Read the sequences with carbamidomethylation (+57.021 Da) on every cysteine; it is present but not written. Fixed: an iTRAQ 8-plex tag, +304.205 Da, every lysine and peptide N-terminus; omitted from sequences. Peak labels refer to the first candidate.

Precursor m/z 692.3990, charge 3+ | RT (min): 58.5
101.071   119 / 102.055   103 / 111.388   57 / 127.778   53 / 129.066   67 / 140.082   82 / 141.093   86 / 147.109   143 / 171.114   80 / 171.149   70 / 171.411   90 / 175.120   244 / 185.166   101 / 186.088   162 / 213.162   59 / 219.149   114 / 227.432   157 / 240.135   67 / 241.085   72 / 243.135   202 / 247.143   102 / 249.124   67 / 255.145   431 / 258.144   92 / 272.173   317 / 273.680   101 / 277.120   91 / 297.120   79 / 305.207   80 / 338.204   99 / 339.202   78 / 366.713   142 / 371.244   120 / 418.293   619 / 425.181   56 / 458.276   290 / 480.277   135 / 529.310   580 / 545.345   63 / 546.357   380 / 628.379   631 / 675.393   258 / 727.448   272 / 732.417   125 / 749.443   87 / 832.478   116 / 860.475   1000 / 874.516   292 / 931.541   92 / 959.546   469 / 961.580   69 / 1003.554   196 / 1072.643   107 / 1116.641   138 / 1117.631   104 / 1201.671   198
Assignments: 175.120 [y1 +R], 272.173 [y2 +P], 371.244 [y3 +V], 458.276 [y4 +S], 529.310 [y5 +A], 628.379 [y6 +V], 727.448 [y7 +V], 874.516 [y8 +F], 1003.554 [y9 +E], 1116.641 [y10 +L], 418.293 [b1 +L], 546.357 [b2 +Q], 675.393 [b3 +E], 732.417 [b4 +G], 860.475 [b5 +Q], 959.546 [b6 +V], 1072.643 [b7 +L], 1201.671 [b8 +E], 255.145 [y2-NH3], 171.114 [internal VA], 185.166 [internal VL-CO], 186.088 [internal GQ], 213.162 [internal VL], 219.149 [internal FV-CO], 240.135 [internal VAS-H2O], 243.135 [internal LE], 247.143 [internal FV], 249.124 [internal EF-CO], 258.144 [internal VAS], 277.120 [internal EF], 101.071 [Imm-Q], 102.055 [Imm-E]
Candidates, best first:
  LQEGQVLEFVVASVPR - 99%
Modifications: only the fixed ones | Formula: C87[13C]7H155N24[15N]O27 | Monoisotopic mass: 2074.1729 Da | Bond coverage: 15 of 15 | Precursor neutral mass: 2074.175 Da | Stretches of unproven order: none

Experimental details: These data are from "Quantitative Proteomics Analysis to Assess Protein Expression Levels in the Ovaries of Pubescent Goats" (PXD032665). Organism(s): Capra hircus. Sample details: strain: Anhui white goat; material: ovary; itraq mix: prepubertal and pubertal ovaries. The proteins underwent trypsin digestion. Acquired on Q Exactive HF.